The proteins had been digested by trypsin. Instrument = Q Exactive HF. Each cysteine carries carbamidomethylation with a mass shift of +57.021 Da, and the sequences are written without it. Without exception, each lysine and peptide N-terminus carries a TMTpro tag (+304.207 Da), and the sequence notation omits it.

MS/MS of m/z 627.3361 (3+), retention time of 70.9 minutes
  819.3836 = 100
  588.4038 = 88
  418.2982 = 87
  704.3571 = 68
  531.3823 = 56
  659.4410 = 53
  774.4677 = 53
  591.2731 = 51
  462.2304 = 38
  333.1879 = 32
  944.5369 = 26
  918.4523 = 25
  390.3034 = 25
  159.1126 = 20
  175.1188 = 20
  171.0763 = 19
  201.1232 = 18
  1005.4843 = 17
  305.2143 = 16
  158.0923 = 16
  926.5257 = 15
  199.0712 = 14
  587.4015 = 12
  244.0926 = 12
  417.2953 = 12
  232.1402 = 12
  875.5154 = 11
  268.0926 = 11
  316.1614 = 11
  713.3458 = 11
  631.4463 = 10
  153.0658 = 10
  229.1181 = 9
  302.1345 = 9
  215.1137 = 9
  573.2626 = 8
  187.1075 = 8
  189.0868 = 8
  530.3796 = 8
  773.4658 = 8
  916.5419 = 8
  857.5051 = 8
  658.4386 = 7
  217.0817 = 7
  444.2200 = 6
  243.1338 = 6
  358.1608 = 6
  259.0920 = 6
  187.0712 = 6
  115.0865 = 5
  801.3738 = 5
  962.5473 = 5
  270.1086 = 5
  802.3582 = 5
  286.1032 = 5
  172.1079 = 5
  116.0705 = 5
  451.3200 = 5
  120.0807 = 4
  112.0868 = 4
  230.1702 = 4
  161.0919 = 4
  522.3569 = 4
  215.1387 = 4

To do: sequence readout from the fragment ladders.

Precursor m/z = 627.3361, charge = 3+, neutral mass = 1878.986 Da.

y ions read from the C-terminal end; the starting point is water plus a proton (19.018):
y1 175.1188: +156.1010 = R
y2 232.1402: +57.0214 = G
y3 333.1879: +101.0477 = T
y4 462.2304: +129.0425 = E
y5 591.2731: +129.0427 = E
y6 704.3571: +113.0840 = L/I
y7 819.3836: +115.0265 = D
y8 918.4523: +99.0687 = V
y9 1005.4843: +87.0320 = S
From: last y ion; to: whole peptide (MH+); difference: 874.51 = a gap of unknown composition

b ions, from the N-terminus, starting at a proton (1.007):
b1 418.2982: +417.2909 = L/I with the terminal +304.21
b2 531.3823: +113.0841 = L/I
b3 588.4038: +57.0215 = G
b4 659.4410: +71.0372 = A
b5 774.4677: +115.0267 = D
b6 875.5154: +101.0477 = T
b7 962.5473: +87.0319 = S

The peptide in the match is ILGADTSVDLEETGR, at 1878.986 Da by calculation. Note that the steps do not separate L from I.

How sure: firm, 99%
Labelled peaks:
819.3836	y7
588.4038	b3
418.2982	b1
704.3571	y6
531.3823	b2
659.4410	b4
774.4677	b5
591.2731	y5
462.2304	y4
333.1879	y3
944.5369	b7-H2O
918.4523	y8
390.3034	a1
159.1126	int. SV-CO
175.1188	y1
171.0763	int. TS-H2O
201.1232	int. DL-CO
1005.4843	y9
305.2143	intact tag
158.0923	y1-NH3
199.0712	int. DT-H2O
244.0926	int. GAD
232.1402	y2
875.5154	b6
316.1614	y3-NH3
631.4463	a4
229.1181	int. DL
302.1345	int. SVD
215.1137	y2-NH3
573.2626	y5-H2O
187.1075	int. SV
189.0868	int. TS
857.5051	b6-H2O
217.0817	int. DT
444.2200	y4-H2O
243.1338	int. LE
358.1608	int. DLE
259.0920	int. EE
187.0712	int. AD
801.3738	y7-H2O
962.5473	b7
802.3582	y7-NH3
112.0868	imm R-NH3
161.0919	int. TS-CO
215.1387	int. LE-CO